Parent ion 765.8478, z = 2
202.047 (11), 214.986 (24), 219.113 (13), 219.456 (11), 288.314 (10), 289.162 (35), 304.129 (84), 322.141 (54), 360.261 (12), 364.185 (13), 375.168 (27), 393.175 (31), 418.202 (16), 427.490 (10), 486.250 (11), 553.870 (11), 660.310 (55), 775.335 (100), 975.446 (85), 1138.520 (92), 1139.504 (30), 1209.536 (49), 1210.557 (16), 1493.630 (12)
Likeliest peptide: SSFAYK(lac)DQNENR
Match confidence: 90%
Modifications: lactylation on K6
Chemical formula: C64H95N19O25
Theoretical neutral mass: 1529.6746 Da
Precursor mass error: +4.2 ppm
Matched intensity: 80%
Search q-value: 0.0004
Source protein: Protein SCAF11 (SCAF11, Q99590)
Order not fixed by the main ion series: S1-F3, Q8-N9, N11-R12
Fragment matches: 289.162 y2 | 418.202 y3 | 660.310 y5 | 775.335 y6 | 975.446 y7 | 1138.520 y8 | 1209.536 y9 | 322.141 b3 | 393.175 b4 | 304.129 b3-H2O | 375.168 b4-H2O | 219.113 int FA | 364.185 int YK(lac)

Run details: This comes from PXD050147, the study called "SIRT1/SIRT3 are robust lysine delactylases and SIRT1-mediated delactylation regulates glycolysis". Source organism: Homo sapiens. Proteins were subjected to digestion with trypsin. Recorded with HCD fragmentation (instrument: Q Exactive HF).